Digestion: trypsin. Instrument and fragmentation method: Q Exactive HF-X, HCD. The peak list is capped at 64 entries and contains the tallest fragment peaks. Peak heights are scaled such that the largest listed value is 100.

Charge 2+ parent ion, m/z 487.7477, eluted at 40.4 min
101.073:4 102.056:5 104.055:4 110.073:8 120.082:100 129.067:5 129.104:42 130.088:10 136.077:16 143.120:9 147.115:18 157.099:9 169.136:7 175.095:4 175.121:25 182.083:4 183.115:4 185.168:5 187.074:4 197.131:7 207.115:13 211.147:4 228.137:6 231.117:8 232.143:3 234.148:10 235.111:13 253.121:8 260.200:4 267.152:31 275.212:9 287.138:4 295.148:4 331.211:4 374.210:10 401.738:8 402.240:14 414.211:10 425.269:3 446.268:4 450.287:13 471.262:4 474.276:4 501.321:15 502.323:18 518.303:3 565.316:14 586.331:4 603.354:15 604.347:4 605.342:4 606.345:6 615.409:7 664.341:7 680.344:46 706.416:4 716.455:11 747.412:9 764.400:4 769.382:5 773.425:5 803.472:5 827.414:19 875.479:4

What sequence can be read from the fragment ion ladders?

At charge 2+, a precursor m/z of 487.7477 gives a neutral mass of 973.481 Da.

The y-ion series, read from the C-terminus, with a start of 19.018 (water plus a proton):
y1 175.121: +156.103 = R
y3 450.287: +275.166 = a gap that could be F + K
y4 565.316: +115.029 = D
y5 680.344: +115.028 = D
y6 827.414: +147.070 = F
MH+ exceeds the last y ion by 147.07, corresponding to F

Reading, N- to C-terminus: FFDD[275.166]R (unresolved stretches are given as masses).

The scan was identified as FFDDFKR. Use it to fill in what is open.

275.166: FK, 275.163 by calculation
Total: 973.466 Da calculated, 973.481 Da from the precursor.

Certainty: 99%
Ions assigned: [(175.121, "y1"), (450.287, "y3"), (565.316, "y4"), (680.344, "y5"), (827.414, "y6"), (414.211, "y6 2+"), (295.148, "b2"), (267.152, "a2"), (120.082, "F immonium")]